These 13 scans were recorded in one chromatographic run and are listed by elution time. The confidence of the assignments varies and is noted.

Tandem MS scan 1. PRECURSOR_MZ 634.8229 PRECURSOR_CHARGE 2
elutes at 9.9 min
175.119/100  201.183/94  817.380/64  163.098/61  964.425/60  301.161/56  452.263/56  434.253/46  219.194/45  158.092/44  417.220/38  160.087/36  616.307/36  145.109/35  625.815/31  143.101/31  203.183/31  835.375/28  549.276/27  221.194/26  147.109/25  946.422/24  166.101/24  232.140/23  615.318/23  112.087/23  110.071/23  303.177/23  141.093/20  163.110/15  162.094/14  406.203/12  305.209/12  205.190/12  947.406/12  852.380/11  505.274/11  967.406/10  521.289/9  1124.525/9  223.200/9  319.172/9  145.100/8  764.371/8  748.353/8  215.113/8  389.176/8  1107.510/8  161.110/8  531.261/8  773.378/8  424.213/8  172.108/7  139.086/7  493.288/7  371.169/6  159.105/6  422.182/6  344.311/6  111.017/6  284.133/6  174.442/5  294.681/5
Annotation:
m/z 175.119: y1+
m/z 232.140: y2+
m/z 319.172: y3+
m/z 406.203: y4+
m/z 505.274: y5+
m/z 748.353: y7+
m/z 434.253: b1+
m/z 521.289: b2+
m/z 764.371: b4+
m/z 158.092: y1-NH3+
m/z 215.113: y2-NH3+
m/z 301.161: y3-H2O+
m/z 389.176: y4-NH3+
m/z 615.318: y6-H2O+
m/z 616.307: y6-NH3+
m/z 817.380: y8-H2O+
m/z 493.288: a2+
m/z 625.815: precursor-H2O++
m/z 112.087: immonium R-NH3
Best match: (itraq8)-ESN(deam)QVSSGR
Estimated probability: 0.80
Competing matches: (itraq8)-ESNQ(deam)VSSGR (prob. 0.20)

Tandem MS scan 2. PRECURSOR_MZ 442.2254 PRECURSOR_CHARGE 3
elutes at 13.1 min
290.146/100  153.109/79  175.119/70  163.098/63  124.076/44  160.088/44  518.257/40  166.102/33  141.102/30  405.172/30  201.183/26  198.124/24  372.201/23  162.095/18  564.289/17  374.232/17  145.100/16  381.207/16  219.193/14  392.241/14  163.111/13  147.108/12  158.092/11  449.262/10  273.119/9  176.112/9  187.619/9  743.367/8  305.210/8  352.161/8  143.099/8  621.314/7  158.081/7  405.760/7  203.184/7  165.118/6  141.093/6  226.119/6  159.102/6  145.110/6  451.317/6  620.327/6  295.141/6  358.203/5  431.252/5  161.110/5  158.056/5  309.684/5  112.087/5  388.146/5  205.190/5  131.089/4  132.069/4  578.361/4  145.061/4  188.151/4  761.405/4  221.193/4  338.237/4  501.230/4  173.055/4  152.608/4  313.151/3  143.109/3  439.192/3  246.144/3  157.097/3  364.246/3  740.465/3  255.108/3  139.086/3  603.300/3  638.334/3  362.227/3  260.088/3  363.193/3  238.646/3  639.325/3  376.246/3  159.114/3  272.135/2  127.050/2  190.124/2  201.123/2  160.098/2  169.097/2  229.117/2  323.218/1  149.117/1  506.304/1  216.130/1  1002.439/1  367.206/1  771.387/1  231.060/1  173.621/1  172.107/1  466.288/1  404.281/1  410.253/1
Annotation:
m/z 175.119: y1+
m/z 290.146: y2+
m/z 405.172: y3+
m/z 518.257: y4+
m/z 392.241: b1+
m/z 449.262: b2+
m/z 564.289: b3+
m/z 621.314: b4+
m/z 158.092: y1-NH3+
m/z 272.135: y2-H2O+
m/z 273.119: y2-NH3+
m/z 388.146: y3-NH3+
m/z 501.230: y4-NH3+
m/z 743.367: y7-H2O+
m/z 431.252: b2-H2O+
m/z 603.300: b4-H2O+
m/z 364.246: a1+
m/z 260.088: DGS internal
m/z 112.087: immonium R-NH3
m/z 305.210: tag ion
Best match: (itraq8)-SGDGSVLDDR
Estimated probability: 0.99
Competing matches: none

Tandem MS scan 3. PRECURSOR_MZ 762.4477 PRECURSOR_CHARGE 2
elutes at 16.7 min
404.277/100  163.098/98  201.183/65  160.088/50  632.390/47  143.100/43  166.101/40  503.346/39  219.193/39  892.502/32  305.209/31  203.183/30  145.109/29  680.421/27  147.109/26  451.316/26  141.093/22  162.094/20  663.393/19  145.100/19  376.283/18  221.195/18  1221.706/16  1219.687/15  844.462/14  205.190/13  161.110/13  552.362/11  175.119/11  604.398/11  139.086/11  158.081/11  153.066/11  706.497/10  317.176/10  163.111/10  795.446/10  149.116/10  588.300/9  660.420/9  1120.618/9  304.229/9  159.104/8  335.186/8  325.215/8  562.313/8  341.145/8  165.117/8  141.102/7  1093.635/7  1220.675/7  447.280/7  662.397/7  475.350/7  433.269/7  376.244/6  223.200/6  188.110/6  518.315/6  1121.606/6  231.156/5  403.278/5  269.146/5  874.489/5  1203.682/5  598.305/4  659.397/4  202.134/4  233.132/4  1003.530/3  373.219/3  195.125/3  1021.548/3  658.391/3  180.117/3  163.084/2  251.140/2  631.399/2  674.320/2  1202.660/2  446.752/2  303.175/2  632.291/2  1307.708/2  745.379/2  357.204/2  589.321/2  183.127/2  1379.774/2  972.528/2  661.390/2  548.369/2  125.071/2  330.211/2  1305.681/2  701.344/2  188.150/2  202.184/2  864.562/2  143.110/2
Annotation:
m/z 451.316: y1+
m/z 552.362: y2+
m/z 680.421: y3+
m/z 795.446: y4+
m/z 892.502: y5+
m/z 446.752: y5++
m/z 1021.548: y6+
m/z 1120.618: y7+
m/z 404.277: b1+
m/z 503.346: b2+
m/z 632.390: b3+
m/z 844.462: b5+
m/z 972.528: b6+
m/z 663.393: y3-NH3+
m/z 874.489: y5-H2O+
m/z 1003.530: y6-H2O+
m/z 376.283: a1+
m/z 475.350: a2+
m/z 604.398: a3+
m/z 341.145: PDQ internal
m/z 305.209: tag ion
Best match: (itraq8)-VVEPDQTK(itraq8)
Estimated probability: 0.99
Competing matches: none

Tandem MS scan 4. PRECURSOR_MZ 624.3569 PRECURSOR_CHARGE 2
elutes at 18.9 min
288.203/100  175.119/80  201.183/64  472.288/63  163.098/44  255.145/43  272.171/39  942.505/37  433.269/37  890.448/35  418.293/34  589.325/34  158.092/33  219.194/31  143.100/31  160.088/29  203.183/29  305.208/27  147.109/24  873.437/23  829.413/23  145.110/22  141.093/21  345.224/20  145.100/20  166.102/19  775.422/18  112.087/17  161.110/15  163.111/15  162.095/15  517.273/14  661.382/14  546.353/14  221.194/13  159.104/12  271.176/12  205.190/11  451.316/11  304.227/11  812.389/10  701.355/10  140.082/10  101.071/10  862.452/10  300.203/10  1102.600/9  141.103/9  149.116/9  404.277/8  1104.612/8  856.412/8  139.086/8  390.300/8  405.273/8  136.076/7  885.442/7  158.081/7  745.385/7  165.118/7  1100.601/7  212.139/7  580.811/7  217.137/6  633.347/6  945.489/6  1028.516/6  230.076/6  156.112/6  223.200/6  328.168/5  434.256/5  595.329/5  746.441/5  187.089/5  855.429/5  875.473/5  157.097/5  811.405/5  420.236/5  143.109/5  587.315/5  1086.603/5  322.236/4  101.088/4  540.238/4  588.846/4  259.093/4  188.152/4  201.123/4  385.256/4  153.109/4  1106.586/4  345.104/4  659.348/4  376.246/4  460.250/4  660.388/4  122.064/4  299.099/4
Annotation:
m/z 175.119: y1+
m/z 272.171: y2+
m/z 385.256: y3+
m/z 472.288: y4+
m/z 587.315: y5+
m/z 701.355: y6+
m/z 829.413: y7+
m/z 418.293: b1+
m/z 546.353: b2+
m/z 660.388: b3+
m/z 775.422: b4+
m/z 862.452: b5+
m/z 158.092: y1-NH3+
m/z 255.145: y2-NH3+
m/z 811.405: y7-H2O+
m/z 812.389: y7-NH3+
m/z 390.300: a1+
m/z 101.071: immonium Q
m/z 112.087: immonium R-NH3
Best match: (itraq8)-IQNDSIPR at M+1
Estimated probability: 0.99
Competing matches: none

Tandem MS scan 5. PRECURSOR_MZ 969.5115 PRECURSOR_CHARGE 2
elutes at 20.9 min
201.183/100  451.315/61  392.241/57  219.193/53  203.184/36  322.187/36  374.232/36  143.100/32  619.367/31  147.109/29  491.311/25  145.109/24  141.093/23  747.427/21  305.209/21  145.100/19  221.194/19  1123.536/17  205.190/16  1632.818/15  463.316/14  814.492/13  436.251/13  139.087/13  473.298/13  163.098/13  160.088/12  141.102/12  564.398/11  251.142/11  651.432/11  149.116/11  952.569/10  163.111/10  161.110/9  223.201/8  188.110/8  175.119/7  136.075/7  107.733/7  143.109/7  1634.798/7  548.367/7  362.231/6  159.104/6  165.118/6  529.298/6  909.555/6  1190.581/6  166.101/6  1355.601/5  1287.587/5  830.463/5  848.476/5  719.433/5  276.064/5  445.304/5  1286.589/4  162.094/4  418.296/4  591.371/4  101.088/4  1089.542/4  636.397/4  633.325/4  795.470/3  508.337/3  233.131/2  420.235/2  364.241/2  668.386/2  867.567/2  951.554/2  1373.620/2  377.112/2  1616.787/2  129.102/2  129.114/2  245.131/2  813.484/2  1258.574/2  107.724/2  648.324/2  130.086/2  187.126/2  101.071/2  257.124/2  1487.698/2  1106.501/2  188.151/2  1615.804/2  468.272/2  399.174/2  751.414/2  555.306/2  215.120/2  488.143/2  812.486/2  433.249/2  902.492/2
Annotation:
m/z 451.315: y1+
m/z 564.398: y2+
m/z 651.432: y3+
m/z 814.492: y4+
m/z 1089.542: y6+
m/z 1190.581: y7+
m/z 392.241: b1+
m/z 491.311: b2+
m/z 619.367: b3+
m/z 747.427: b4+
m/z 848.476: b5+
m/z 1123.536: b7+
m/z 1286.589: b8+
m/z 1373.620: b9+
m/z 473.298: b2-H2O+
m/z 830.463: b5-H2O+
m/z 1106.501: b7-NH3+
m/z 1355.601: b9-H2O+
m/z 364.241: a1+
m/z 463.316: a2+
m/z 591.371: a3+
m/z 719.433: a4+
m/z 377.112: TC(cam)D internal
m/z 101.071: immonium Q
m/z 136.075: immonium Y
m/z 305.209: tag ion
m/z 1287.587: b8+ 13C
Best match: (itraq8)-SVQQTC(cam)DYSLK(itraq8) at M+1
Estimated probability: 0.99
Competing matches: none

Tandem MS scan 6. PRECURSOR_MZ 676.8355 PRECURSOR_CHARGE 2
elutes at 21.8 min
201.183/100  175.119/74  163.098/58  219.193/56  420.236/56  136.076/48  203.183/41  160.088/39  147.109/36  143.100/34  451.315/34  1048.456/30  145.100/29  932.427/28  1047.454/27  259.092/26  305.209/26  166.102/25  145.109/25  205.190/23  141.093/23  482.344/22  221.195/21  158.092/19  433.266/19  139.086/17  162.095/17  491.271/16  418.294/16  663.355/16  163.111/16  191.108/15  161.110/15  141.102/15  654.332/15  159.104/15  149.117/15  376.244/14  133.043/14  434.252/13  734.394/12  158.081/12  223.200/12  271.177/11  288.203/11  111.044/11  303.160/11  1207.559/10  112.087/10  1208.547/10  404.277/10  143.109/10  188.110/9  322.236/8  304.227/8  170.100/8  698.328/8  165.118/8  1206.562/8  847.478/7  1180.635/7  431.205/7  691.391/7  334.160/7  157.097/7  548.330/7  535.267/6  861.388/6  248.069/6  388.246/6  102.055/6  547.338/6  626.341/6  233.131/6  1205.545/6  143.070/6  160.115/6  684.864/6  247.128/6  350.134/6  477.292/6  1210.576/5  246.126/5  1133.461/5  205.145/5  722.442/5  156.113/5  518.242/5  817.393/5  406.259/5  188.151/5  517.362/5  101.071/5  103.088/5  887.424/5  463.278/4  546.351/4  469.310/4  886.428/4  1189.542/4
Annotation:
m/z 175.119: y1+
m/z 288.203: y2+
m/z 535.267: y4+
m/z 698.328: y5+
m/z 861.388: y6+
m/z 431.205: y6++
m/z 932.427: y7+
m/z 420.236: b1+
m/z 491.271: b2+
m/z 654.332: b3+
m/z 817.393: b4+
m/z 158.092: y1-NH3+
m/z 271.177: y2-NH3+
m/z 518.242: y4-NH3+
m/z 886.428: b5-H2O+
m/z 463.278: a2+
m/z 626.341: a3+
m/z 112.087: immonium R-NH3
m/z 133.043: immonium C(cam)
m/z 136.076: immonium Y
m/z 305.209: tag ion
m/z 887.424: b5-H2O+ 13C
Best match: (itraq8)-DAYYSC(cam)LR at M+1
Estimated probability: 0.99
Competing matches: none

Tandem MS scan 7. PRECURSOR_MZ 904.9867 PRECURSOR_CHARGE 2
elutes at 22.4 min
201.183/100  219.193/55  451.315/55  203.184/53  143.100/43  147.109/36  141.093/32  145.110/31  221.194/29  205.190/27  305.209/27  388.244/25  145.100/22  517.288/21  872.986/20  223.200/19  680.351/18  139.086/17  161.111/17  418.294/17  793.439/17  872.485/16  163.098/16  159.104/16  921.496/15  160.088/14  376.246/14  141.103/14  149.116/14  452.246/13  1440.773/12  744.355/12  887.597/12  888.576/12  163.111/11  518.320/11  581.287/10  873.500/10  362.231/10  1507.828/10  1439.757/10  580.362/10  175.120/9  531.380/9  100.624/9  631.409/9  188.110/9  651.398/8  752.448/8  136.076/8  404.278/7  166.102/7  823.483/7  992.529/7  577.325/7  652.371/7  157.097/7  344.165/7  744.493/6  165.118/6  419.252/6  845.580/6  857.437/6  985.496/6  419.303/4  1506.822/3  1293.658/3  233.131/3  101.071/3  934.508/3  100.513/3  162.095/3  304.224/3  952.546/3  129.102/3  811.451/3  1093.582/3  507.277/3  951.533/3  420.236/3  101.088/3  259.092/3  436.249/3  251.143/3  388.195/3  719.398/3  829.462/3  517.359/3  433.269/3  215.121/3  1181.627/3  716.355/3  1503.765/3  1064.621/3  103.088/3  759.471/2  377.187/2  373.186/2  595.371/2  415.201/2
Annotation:
m/z 451.315: y1+
m/z 580.362: y2+
m/z 651.398: y3+
m/z 752.448: y4+
m/z 823.483: y5+
m/z 951.533: y6+
m/z 1064.621: y7+
m/z 452.246: b1+
m/z 581.287: b2+
m/z 744.355: b3+
m/z 857.437: b4+
m/z 985.496: b5+
m/z 934.508: y6-NH3+
m/z 680.351: b3-CH4SO+
m/z 793.439: b4-CH4SO+
m/z 921.496: b5-CH4SO+
m/z 992.529: b6-CH4SO+
m/z 1093.582: b7-CH4SO+
m/z 1293.658: b9-CH4SO+
m/z 716.355: a3+
m/z 872.485: precursor-CH4SO++
m/z 101.071: immonium Q
m/z 136.076: immonium Y
m/z 872.986: precursor-CH4SO++ 13C
Best match: (itraq8)-M(ox)EYLQATAEK(itraq8) at M+1
Estimated probability: 0.90
Competing matches: none

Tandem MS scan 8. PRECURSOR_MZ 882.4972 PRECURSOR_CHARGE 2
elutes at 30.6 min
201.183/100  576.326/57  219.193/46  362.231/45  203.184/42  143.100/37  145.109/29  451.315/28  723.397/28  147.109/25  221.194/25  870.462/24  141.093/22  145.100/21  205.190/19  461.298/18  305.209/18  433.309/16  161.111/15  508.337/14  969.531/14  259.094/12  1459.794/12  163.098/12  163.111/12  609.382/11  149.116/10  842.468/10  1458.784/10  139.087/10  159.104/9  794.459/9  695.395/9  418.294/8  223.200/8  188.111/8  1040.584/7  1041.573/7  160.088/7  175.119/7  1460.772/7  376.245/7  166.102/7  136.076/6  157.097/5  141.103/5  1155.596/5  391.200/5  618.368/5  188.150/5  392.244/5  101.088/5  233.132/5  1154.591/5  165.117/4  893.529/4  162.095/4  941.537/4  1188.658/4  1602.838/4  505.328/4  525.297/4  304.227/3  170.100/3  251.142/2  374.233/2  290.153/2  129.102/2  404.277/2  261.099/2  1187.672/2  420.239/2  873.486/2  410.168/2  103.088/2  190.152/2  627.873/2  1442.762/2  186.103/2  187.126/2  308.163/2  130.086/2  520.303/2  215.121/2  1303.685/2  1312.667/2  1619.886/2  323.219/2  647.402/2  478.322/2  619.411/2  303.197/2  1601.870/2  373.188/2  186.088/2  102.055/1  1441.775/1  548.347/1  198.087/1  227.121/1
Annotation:
m/z 451.315: y1+
m/z 508.337: y2+
m/z 609.382: y3+
m/z 794.459: y5+
m/z 893.529: y6+
m/z 1187.672: y8+
m/z 362.231: b1+
m/z 461.298: b2+
m/z 576.326: b3+
m/z 723.397: b4+
m/z 870.462: b5+
m/z 969.531: b6+
m/z 1154.591: b8+
m/z 1312.667: b10+
m/z 433.309: a2+
m/z 695.395: a4+
m/z 842.468: a5+
m/z 941.537: a6+
m/z 873.486: precursor-NH3++
m/z 410.168: DFF internal
m/z 305.209: tag ion
m/z 1155.596: b8+ 13C
Best match: (itraq8)-GVDFFVANTGK(itraq8) at M+1
Estimated probability: 0.99
Competing matches: none

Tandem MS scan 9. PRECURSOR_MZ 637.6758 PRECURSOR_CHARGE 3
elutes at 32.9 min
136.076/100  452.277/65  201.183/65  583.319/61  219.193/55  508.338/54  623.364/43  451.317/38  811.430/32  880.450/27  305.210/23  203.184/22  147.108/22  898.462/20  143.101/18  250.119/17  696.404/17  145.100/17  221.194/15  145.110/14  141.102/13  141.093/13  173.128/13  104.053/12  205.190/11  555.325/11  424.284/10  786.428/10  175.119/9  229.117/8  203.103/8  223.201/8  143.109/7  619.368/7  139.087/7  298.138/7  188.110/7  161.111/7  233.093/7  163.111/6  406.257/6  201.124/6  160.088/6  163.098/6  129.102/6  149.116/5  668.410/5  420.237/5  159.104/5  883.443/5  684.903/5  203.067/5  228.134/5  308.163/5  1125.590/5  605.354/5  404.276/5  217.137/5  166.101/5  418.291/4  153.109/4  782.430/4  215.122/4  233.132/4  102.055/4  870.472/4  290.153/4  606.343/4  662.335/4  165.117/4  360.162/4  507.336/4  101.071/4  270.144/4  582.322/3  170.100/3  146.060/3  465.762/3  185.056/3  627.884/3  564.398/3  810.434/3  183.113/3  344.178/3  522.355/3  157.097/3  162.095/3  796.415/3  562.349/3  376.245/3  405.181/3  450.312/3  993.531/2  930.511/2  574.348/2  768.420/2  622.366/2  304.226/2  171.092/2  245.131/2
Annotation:
m/z 451.317: y1+
m/z 508.338: y2+
m/z 623.364: y3+
m/z 786.428: y4+
m/z 452.277: b1+
m/z 583.319: b2+
m/z 696.404: b3+
m/z 811.430: b4+
m/z 898.462: b5+
m/z 1125.590: b7+
m/z 605.354: y3-H2O+
m/z 606.343: y3-NH3+
m/z 768.420: y4-H2O+
m/z 883.443: y5-NH3+
m/z 880.450: b5-H2O+
m/z 993.531: b6-H2O+
m/z 424.284: a1+
m/z 555.325: a2+
m/z 668.410: a3+
m/z 870.472: a5+
m/z 173.128: SI-CO internal
m/z 183.113: SI-H2O internal
m/z 185.056: DS-H2O internal
m/z 201.124: SI internal
m/z 203.067: DS internal
m/z 217.137: MI-CO internal
m/z 228.134: IN internal
m/z 229.117: ID internal
m/z 245.131: MI internal
m/z 104.053: immonium M
m/z 136.076: immonium Y
m/z 305.210: tag ion
Best match: (itraq8)-FMIDSINYN(deam)GK(itraq8)
Estimated probability: 0.90
Competing matches: none

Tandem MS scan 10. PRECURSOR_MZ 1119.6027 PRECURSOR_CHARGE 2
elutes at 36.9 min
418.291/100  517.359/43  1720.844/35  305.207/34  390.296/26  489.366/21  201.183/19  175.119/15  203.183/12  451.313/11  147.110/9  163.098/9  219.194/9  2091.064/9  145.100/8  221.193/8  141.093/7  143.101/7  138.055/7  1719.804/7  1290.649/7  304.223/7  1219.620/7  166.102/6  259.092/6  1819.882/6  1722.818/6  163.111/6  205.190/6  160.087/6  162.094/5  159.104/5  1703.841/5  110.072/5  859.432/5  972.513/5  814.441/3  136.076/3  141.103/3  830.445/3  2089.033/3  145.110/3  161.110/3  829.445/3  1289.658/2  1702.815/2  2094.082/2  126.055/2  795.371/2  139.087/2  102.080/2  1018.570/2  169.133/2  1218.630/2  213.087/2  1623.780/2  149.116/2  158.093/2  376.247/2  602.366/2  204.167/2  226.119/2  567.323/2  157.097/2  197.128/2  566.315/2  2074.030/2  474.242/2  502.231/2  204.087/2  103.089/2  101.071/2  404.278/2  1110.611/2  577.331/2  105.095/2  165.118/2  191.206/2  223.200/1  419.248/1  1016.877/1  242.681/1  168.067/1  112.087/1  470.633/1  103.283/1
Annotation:
m/z 175.119: y1+
m/z 474.242: y4+
m/z 795.371: y7+
m/z 1219.620: y11+
m/z 1290.649: y12+
m/z 1623.780: y15+
m/z 1720.844: y16+
m/z 1819.882: y17+
m/z 418.291: b1+
m/z 517.359: b2+
m/z 1018.570: b7+
m/z 158.093: y1-NH3+
m/z 1702.815: y16-H2O+
m/z 390.296: a1+
m/z 489.366: a2+
m/z 169.133: VP-CO internal
m/z 197.128: VP internal
m/z 502.231: PGFEA internal
m/z 101.071: immonium Q
m/z 112.087: immonium R-NH3
m/z 136.076: immonium Y
Best match: (itraq8)-LVPGFEAPVN(deam)LAYSQGNR at M+1
Estimated probability: 0.70
Competing matches: none

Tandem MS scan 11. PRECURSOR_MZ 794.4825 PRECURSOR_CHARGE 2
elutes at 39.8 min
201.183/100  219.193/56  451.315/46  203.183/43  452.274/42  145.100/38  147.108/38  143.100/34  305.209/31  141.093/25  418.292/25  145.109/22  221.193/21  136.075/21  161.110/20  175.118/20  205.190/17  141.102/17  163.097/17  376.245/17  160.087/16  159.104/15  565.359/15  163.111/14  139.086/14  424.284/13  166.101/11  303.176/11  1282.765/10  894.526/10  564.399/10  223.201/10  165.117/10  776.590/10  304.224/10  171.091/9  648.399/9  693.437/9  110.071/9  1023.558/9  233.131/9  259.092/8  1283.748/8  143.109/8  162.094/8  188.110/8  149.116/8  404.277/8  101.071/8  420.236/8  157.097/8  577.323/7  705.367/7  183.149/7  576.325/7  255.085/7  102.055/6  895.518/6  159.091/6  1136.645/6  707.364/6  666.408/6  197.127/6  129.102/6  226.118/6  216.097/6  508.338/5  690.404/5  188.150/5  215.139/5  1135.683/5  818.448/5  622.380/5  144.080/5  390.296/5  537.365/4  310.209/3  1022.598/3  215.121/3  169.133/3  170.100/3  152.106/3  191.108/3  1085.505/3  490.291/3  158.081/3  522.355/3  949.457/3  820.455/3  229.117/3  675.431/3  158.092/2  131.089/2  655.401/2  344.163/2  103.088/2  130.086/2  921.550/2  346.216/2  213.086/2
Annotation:
m/z 451.315: y1+
m/z 564.399: y2+
m/z 693.437: y3+
m/z 921.550: y5+
m/z 1022.598: y6+
m/z 1135.683: y7+
m/z 452.274: b1+
m/z 565.359: b2+
m/z 666.408: b3+
m/z 894.526: b5+
m/z 1023.558: b6+
m/z 1136.645: b7+
m/z 675.431: y3-H2O+
m/z 648.399: b3-H2O+
m/z 424.284: a1+
m/z 537.365: a2+
m/z 102.055: immonium E
m/z 305.209: tag ion
Best match: (itraq8)-FLTLDELK(itraq8) at M+1
Estimated probability: 0.98
Competing matches: none

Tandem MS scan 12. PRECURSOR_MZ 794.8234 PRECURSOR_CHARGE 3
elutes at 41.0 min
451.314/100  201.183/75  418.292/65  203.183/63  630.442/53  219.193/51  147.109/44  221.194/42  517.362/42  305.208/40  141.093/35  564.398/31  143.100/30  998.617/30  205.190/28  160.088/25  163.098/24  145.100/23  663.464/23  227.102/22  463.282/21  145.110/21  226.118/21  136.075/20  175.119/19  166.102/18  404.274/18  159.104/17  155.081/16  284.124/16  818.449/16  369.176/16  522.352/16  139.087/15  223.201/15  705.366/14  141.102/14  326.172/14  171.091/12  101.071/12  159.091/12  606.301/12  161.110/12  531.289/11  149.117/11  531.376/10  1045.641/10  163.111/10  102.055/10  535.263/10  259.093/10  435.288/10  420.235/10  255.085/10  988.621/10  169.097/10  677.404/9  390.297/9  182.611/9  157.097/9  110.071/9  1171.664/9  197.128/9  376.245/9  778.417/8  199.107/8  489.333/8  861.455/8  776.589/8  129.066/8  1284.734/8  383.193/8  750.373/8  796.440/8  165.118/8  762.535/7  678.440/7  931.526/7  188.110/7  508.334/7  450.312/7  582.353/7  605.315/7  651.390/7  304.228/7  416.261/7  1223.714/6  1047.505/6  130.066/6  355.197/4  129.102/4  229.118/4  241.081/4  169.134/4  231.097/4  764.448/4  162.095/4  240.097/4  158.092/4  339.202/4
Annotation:
m/z 451.314: y1+
m/z 564.398: y2+
m/z 663.464: y3+
m/z 762.535: y4+
m/z 988.621: y6+
m/z 1045.641: y7+
m/z 418.292: b1+
m/z 517.362: b2+
m/z 630.442: b3+
m/z 998.617: b7+
m/z 1223.714: b10+
m/z 390.297: a1+
m/z 226.118: PAG internal
m/z 369.176: PVGD internal
m/z 102.055: immonium E
m/z 305.208: tag ion
Best match: (itraq8)-LVIPVGDPAGIGPEVVLK(itraq8) at M+1
Estimated probability: 0.99
Competing matches: none

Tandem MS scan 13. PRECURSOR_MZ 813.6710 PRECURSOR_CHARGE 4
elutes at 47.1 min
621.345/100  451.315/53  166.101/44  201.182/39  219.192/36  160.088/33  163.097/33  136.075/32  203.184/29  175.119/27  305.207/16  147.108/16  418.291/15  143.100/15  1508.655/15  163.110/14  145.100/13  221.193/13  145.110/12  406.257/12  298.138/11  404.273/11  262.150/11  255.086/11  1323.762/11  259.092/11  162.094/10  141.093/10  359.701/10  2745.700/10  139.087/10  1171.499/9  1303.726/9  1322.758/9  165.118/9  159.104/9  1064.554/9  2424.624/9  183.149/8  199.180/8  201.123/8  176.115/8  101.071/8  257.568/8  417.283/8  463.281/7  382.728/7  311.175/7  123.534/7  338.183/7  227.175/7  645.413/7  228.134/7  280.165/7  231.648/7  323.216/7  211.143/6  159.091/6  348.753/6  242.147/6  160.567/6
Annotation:
m/z 175.119: y1+
m/z 262.150: y2+
m/z 1171.499: y9+
m/z 1508.655: y12+
m/z 406.257: b1+
m/z 621.345: b3+
m/z 101.071: immonium Q
m/z 136.075: immonium Y
Best match: (itraq8)-TTNPLNSLILEQISHIC(cam)EQYSIESR at M+2
Estimated probability: 0.65
Competing matches: (itraq8)-TTNPLN(deam)SLILEQISHIC(cam)EQYSIESR at M+1 (prob. 0.20)

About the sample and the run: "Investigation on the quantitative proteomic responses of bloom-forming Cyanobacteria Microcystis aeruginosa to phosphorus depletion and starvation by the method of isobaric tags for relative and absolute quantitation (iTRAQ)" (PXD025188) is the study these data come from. Taxon: Microcystis aeruginosa. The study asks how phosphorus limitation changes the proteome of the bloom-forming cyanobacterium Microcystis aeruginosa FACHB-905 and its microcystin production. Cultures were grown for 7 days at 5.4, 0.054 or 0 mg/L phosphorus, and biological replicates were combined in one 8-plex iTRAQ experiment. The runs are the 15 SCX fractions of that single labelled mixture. Experimental condition: strain: FACHB-905; material: cells; medium: BG-11 with varied phosphorus; time: 7 days; mixed conditions: phosphorus 5.4 mg/L (2 replicates), 0.054 mg/L (3 replicates), 0 mg/L (3 replicates); fraction: SCX fraction 6. Peptides were produced with trypsin as the protease. Setup: Q Exactive HF, HCD.